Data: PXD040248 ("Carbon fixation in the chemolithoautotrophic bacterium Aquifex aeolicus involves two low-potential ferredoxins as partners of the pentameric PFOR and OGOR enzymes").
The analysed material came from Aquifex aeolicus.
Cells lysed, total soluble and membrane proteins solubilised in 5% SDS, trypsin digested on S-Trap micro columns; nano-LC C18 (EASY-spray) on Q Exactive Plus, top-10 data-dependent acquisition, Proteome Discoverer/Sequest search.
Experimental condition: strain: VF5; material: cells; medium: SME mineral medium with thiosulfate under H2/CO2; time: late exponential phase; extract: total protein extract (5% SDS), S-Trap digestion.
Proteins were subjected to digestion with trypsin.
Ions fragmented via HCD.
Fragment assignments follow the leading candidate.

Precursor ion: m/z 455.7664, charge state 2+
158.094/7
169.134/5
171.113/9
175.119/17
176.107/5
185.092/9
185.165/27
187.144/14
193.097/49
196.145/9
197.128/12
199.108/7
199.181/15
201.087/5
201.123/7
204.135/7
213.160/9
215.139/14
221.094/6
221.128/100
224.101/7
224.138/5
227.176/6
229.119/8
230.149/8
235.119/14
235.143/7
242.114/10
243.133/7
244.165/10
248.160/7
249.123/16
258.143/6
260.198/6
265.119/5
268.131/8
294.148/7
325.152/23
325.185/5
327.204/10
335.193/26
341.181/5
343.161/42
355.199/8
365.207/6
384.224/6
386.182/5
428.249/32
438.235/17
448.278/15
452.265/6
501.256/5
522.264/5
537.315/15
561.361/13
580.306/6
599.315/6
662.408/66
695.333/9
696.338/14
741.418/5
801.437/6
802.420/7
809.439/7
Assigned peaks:
* 221.13 = a2+
* 662.41 = y6+
* 335.19 = y3+
* 249.12 = b2+
* 448.28 = y4+
* 561.36 = y5+
* 230.15 = y2-H2O+
* 248.16 = y2+
Ranked matches:
- TFTLLSTK (99%)
Chemical formula: C42H71N9O13
Theoretical neutral mass: 909.5171 Da
Matched intensity: 30%
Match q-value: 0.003
Protein's organism: Aquifex aeolicus
Specificity: one end was not made by the enzyme
Order not fixed by the main ion series: T1-F2, T7-K8